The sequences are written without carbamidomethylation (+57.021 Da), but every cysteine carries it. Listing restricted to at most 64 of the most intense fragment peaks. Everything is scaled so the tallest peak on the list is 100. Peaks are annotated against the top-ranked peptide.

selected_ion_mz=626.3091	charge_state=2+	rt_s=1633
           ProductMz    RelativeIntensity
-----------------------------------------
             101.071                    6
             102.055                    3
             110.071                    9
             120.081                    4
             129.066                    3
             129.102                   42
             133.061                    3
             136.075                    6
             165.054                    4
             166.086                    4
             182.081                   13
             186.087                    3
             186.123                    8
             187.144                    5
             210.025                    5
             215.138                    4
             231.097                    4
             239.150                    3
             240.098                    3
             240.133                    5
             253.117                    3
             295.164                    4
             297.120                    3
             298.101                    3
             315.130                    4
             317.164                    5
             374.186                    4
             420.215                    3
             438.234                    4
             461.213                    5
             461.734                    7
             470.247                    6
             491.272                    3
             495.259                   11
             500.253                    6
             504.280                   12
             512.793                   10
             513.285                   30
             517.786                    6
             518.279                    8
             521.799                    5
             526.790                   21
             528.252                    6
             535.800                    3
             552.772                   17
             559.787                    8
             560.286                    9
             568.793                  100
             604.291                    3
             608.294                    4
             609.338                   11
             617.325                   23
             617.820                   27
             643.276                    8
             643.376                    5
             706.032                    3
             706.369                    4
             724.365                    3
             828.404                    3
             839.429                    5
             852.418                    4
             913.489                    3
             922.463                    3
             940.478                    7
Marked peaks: 166.086 y1 +F; 253.117 y2 +S; 609.338 y5 +TVR; 724.365 y6 +D; 852.418 y7 +Q; 568.793 y9++ +QR; 528.252 b4; 643.276 b5 +D; 500.253 b8++ +TVR; 559.787 y9-H2O++; 560.286 y9-NH3++; 101.071 Q immonium; 120.081 F immonium
Sequences that fit:
1. DQRQDTVRSF, 99%
Elemental formula: C51H82N18O19 | Matched intensity: 31% | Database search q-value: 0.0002 | From protein: Tubulin-folding cofactor B (TBCB, Q99426) | Protein's organism: Homo sapiens | Measured neutral mass: 1250.604 Da | Order not shown by the fragments: Q2-R3, T6-R8

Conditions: Sample origin: Homo sapiens. The peptides come from proteins digested with chymotrypsin. Note that the data were acquired on Q Exactive Plus with HCD fragmentation.